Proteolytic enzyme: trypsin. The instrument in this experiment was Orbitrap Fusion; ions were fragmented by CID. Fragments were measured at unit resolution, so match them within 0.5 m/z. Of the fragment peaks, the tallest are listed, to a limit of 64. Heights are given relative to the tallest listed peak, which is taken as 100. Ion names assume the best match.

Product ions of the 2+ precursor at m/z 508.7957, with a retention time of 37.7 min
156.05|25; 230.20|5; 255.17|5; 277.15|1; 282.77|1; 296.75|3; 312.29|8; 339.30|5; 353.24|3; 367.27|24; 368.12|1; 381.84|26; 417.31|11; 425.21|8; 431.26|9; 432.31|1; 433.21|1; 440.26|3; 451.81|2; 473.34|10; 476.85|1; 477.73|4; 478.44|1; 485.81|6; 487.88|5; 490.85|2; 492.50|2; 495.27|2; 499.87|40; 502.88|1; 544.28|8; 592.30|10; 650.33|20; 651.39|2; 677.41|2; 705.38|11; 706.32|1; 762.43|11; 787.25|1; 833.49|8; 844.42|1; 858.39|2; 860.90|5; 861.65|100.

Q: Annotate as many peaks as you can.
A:
y_1 156.05
y_2 255.17
y_3 312.29
a_1 339.30
b_4++ 353.24
b_1 367.27
b_1 M+1 368.12
b_5++ 381.84
y_4 425.21
b_6++ 431.26
prec-H2O++ 499.87
b_3 592.30
y_6 650.33
y_6 M+1 651.39
a_4 677.41
b_4 705.38
b_4 M+1 706.32
b_5 762.43
a_6 833.49
b_6 861.65

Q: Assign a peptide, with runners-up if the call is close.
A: [+229.1629]-HPQLGVH (0.99)

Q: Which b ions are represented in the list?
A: b1, b3, b4, b5 and b6.

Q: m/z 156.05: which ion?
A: m/z: 156.05 | Ion: y_1 | Description: the last residue (H), charge 1+